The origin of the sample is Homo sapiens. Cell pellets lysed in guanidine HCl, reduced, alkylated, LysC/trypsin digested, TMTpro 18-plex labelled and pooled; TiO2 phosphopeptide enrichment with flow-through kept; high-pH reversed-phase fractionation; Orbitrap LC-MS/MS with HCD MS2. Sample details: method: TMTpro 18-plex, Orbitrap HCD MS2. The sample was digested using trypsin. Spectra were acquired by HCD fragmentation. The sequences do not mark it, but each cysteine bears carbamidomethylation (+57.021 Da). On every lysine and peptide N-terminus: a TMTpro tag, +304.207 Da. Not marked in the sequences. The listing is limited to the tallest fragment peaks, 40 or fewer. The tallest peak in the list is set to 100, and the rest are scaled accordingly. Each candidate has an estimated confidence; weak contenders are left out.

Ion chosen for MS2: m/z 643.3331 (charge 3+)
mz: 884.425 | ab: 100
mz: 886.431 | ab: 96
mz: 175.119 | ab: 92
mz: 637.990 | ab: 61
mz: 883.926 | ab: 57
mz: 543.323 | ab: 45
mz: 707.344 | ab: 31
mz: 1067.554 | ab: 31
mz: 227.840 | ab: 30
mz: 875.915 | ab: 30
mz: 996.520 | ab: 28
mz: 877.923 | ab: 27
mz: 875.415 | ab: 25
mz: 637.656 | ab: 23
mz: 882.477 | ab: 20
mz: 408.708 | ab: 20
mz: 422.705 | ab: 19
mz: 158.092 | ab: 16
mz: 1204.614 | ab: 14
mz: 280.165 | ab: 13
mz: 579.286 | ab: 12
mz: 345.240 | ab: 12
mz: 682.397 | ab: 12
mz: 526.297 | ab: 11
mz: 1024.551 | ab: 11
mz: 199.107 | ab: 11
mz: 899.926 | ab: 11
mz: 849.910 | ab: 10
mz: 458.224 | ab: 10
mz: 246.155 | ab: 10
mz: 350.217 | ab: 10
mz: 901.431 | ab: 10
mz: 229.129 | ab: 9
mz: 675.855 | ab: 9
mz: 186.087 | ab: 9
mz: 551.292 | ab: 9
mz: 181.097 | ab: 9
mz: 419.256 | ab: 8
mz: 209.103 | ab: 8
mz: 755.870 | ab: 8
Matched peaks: 175.119 = y1; 246.155 = y2; 543.323 = y5; 350.217 = y6++; 419.256 = b1; 579.286 = b2; 707.344 = b3; 422.705 = b4++; 458.224 = b5++; 158.092 = y1-NH3; 229.129 = y2-NH3; 526.297 = y5-NH3; 682.397 = y6-NH3; 882.477 = y8-NH3; 996.520 = y9-NH3; 1067.554 = y10-NH3; 1204.614 = y11-NH3; 551.292 = a2; 637.656 = p-NH3+++; 181.097 = internal PT-H2O; 186.087 = internal AN; 199.107 = internal PT; 209.103 = internal HA
Putative peptide: NCQHANAERPTVAR (99%)
PTMs: only the fixed ones | Molecular formula: C72[13C]7H131N27[15N]2O25S | Calculated mass: 1926.9767 Da | Backbone bonds with an ion: 9 of 13 | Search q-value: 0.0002 | Protein match: U3 small nucleolar RNA-associated protein 18 homolog (UTP18, Q9Y5J1) | Organism: Homo sapiens | Residues the ladder does not order: N6-E8, P10-V12